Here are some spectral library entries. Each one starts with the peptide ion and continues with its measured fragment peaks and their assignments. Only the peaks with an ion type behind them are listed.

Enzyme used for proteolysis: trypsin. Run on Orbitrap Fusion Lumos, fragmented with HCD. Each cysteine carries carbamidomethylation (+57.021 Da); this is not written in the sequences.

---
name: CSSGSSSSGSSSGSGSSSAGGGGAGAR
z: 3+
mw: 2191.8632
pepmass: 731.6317
mass_to_charge: [303.178, 380.688, 424.205, 431.236, 467.721, 479.155, 488.259, 496.232, 545.280, 568.259, 602.301, 611.775, 653.219, 673.339, 725.624, 760.371, 847.406, 884.305, 934.429, 991.451, 1202.426]
relInt: [86, 68, 73, 76, 63, 71, 135, 71, 296, 64, 999, 63, 77, 391, 455, 348, 157, 68, 75, 139, 110]
ion: ["y3+", "y10++", "y11++", "y5+", "y12++", "b5+", "y6+", "y13++", "y7+", "y15++", "y8+", "y16++", "b7+", "y9+", "prec-H2O+++", "y10+", "y11+", "b10+", "y12+", "y13+", "b14+"]
How sure: high

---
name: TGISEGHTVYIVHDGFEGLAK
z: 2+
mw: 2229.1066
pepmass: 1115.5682
mass_to_charge: [120.081, 129.103, 136.076, 147.113, 201.124, 218.150, 296.136, 341.182, 388.256, 517.299, 654.322, 664.307, 682.316, 721.390, 755.369, 765.352, 783.363, 783.884, 836.418, 843.437, 864.422, 882.435, 950.448, 955.463, 973.476, 1017.498, 1045.498, 1072.542, 1106.564, 1158.578, 1185.631, 1257.650, 1348.691, 1447.760, 1548.810]
relInt: [176, 670, 201, 352, 201, 390, 207, 235, 652, 277, 604, 290, 634, 811, 267, 477, 671, 209, 678, 240, 517, 496, 391, 188, 999, 177, 625, 587, 189, 472, 349, 470, 746, 414, 429]
ion: ["immonium F", "y1-H2O+", "immonium Y", "y1+", "y2-NH3+", "y2+", "int. GHT", "b4-H2O+", "y4+", "y5+", "a7+", "b7-H2O+", "b7+", "y7+", "b14++", "b8-H2O+", "b8+", "b15++", "y8+", "y15++", "b9-H2O+", "b9+", "b18++", "y9-H2O+", "y9+", "a10+", "b10+", "y10+", "prec-H2O++", "b11+", "y11+", "b12+", "y12+", "y13+", "y14+"]
How sure: high